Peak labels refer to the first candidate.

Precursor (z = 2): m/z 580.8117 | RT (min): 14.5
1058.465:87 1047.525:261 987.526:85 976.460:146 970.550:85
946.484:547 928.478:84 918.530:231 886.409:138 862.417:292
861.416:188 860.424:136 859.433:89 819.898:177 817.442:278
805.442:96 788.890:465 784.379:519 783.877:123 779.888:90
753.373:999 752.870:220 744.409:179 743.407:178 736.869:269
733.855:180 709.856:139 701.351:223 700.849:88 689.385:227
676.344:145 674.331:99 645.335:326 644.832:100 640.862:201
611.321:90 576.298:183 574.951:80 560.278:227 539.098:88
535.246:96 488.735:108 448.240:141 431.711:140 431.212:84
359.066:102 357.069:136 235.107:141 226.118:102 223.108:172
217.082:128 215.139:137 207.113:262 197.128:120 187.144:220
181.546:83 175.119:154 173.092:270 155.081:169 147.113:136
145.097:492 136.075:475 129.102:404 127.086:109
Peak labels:
* 147.113 = y1
* 448.240 = y4
* 576.298 = y5
* 689.385 = y6
* 817.442 = y7
* 946.484 = y8
* 1047.525 = y9
* 215.139 = b2
* 129.102 = y1-H2O
* 431.212 = y4-NH3
* 928.478 = y8-H2O
* 197.128 = b2-H2O
* 187.144 = a2
Putative peptide: LTEQLQATEK - 99%
Mods: none | Molecular formula: C49H85N13O19 | Theoretical neutral mass: 1159.6085 Da | Mass error: +0.3 ppm | Bond coverage: 7 of 9 | Protein match: Zinc finger C3H1 domain-containing protein (ZFC3H1, O60293) | Taxon: Homo sapiens | Order not shown by the fragments: A7-E9

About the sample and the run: The material is from Homo sapiens. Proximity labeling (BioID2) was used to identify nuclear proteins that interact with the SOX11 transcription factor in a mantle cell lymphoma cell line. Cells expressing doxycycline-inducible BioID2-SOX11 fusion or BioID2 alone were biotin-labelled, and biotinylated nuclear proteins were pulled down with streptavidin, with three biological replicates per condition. Sample conditions: strain: JVM2; material: nuclear protein extract; genotype: BioID2 only (control); treatment: doxycycline 0.1 ug/mL and biotin 50 uM; time: 24 h; extract: streptavidin pull-down of biotinylated proteins. Protein digestion was performed with trypsin. Fragmentation: HCD; instrument: Orbitrap Fusion Lumos.